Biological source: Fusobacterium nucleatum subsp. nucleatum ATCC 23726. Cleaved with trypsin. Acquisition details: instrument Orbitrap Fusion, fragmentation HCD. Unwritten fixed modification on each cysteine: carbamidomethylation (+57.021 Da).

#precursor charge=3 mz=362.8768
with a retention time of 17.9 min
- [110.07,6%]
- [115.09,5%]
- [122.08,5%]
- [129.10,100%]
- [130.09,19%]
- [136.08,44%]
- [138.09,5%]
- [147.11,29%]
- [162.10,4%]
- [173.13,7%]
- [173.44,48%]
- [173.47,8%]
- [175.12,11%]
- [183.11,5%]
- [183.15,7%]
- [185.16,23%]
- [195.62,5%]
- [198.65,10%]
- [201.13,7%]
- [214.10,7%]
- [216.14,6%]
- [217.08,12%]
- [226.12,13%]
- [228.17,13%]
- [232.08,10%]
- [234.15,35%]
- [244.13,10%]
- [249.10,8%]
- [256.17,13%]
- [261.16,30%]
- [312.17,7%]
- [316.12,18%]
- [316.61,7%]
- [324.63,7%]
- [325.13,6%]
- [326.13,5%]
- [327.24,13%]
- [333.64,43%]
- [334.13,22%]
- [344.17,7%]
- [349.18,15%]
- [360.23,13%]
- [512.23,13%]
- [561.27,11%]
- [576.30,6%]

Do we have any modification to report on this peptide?
None to report.

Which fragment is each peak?
y1 = 147.11; y2 = 261.16; y3 = 360.23; y5 = 576.30; b2 = 228.17; b3 = 327.24; b5^2 = 256.17; y1-18 = 129.10; y1-17 = 130.09; y2-17 = 244.13

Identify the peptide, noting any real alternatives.
VKVPSSEVNK
Confidence in the match: 99%

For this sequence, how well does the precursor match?
By calculation the m/z is 362.8766, which means an error of +0.5 ppm.

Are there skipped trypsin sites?
1 in total, after K2.

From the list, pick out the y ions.
y1, y2, y3 and y5.